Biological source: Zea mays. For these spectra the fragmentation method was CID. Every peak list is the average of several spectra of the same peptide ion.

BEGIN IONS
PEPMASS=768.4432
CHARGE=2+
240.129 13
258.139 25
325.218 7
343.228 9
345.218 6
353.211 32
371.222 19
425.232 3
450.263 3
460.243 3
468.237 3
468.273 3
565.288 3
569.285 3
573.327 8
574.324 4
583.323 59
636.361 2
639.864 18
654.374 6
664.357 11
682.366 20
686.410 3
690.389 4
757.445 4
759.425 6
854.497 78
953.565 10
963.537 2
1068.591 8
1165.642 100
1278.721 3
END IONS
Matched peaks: 345.218 -> y3 +GLR | 460.243 -> y4 +D | 573.327 -> y5 +L | 686.410 -> y6 +I | 757.445 -> y7 +A | 854.497 -> y8 +P | 953.565 -> y9 +V | 1068.591 -> y10 +D | 1165.642 -> y11 +P | 583.323 -> y11^2 | 1278.721 -> y12 +L | 639.864 -> y12^2 | 690.389 -> y13^2 +T | 258.139 -> b3 +GVT | 371.222 -> b4 +L | 468.273 -> b5 +P | 682.366 -> b7 +DV | 963.537 -> b10 +PAI | 574.324 -> y11-H2O^2 | 240.129 -> b3-H2O | 353.211 -> b4-H2O | 450.263 -> b5-H2O | 565.288 -> b6-H2O | 664.357 -> b7-H2O | 343.228 -> a4 | 654.374 -> a7 | 759.425 -> p-H2O^2 | 425.232 -> internal LPDV
Sequence: GVTLPDVPAILDGLR - 99%
Modifications: none
Calculated monoisotopic mass: 1534.8719 Da
Backbone bonds with an ion: 11 of 14